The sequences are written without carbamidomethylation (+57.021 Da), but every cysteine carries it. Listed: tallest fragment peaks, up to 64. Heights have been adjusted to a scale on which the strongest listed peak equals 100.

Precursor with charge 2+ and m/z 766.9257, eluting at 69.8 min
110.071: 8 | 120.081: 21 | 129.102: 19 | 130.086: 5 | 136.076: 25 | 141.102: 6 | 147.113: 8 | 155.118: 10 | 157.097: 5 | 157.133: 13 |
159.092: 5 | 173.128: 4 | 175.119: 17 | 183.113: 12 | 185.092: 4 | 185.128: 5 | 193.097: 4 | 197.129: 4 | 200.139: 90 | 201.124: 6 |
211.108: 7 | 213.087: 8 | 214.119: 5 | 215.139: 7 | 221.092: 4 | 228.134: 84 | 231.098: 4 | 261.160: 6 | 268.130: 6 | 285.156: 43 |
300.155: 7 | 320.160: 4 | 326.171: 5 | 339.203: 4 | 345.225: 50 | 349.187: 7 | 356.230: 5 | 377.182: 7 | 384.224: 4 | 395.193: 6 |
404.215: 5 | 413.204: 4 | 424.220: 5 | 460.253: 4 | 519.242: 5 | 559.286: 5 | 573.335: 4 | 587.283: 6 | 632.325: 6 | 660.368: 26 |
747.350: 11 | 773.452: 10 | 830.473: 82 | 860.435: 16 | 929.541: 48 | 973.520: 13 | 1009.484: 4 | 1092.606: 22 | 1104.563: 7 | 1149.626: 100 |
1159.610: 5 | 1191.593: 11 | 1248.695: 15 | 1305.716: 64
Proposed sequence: NIGVGYVGISLDGLR (99%)
PTMs: none
Formula: C68H113N19O21
Theoretical neutral mass: 1531.8358 Da
Precursor mass error: +0.7 ppm
Share of listed intensity explained: 77%
Bonds covered: 12 of 14
Measured neutral mass: 1531.837 Da
Annotation:
110.071: 8 [?] | 120.081: 21 [?] | 129.102: 19 [int(GV-CO)] | 130.086: 5 [?] | 136.076: 25 [imm. Y] | 141.102: 6 [?] | 147.113: 8 [?] | 155.118: 10 [?] | 157.097: 5 [int(GV)] | 157.133: 13 [?] |
159.092: 5 [?] | 173.128: 4 [int(IS-CO)] | 175.119: 17 [y1] | 183.113: 12 [int(IS-H2O)] | 185.092: 4 [?] | 185.128: 5 [?] | 193.097: 4 [int(GY-CO)] | 197.129: 4 [?] | 200.139: 90 [a2] | 201.124: 6 [int(IS)] |
211.108: 7 [b2-NH3] | 213.087: 8 [?] | 214.119: 5 [int(GVG)] | 215.139: 7 [?] | 221.092: 4 [int(GY)] | 228.134: 84 [b2] | 231.098: 4 [?] | 261.160: 6 [?] | 268.130: 6 [b3-NH3] | 285.156: 43 [b3] |
300.155: 7 [?] | 320.160: 4 [int(VGY)] | 326.171: 5 [?] | 339.203: 4 [?] | 345.225: 50 [y3] | 349.187: 7 [?] | 356.230: 5 [a4] | 377.182: 7 [int(GVGY)] | 384.224: 4 [b4] | 395.193: 6 [?] |
404.215: 5 [?] | 413.204: 4 [?] | 424.220: 5 [b5-NH3] | 460.253: 4 [y4] | 519.242: 5 [?] | 559.286: 5 [?] | 573.335: 4 [y5] | 587.283: 6 [b6-NH3] | 632.325: 6 [?] | 660.368: 26 [y6] |
747.350: 11 [?] | 773.452: 10 [y7] | 830.473: 82 [y8] | 860.435: 16 [?] | 929.541: 48 [y9] | 973.520: 13 [?] | 1009.484: 4 [?] | 1092.606: 22 [y10] | 1104.563: 7 [?] | 1149.626: 100 [y11] |
1159.610: 5 [?] | 1191.593: 11 [?] | 1248.695: 15 [y12] | 1305.716: 64 [y13]
Another precursor seems to contribute: ETLSMLLDIDEGAK/2 at m/z 767.89, with y1 at 147.113 | b2 at 231.098 | y4 at 404.215 | y5 at 519.242 | y6 at 632.325 | y7 at 747.350 | y8 at 860.435 | y9 at 973.520 | y10 at 1104.563 | y11 at 1191.593

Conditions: The proteins had been digested by trypsin. Acquisition: HCD on Orbitrap Exploris 480.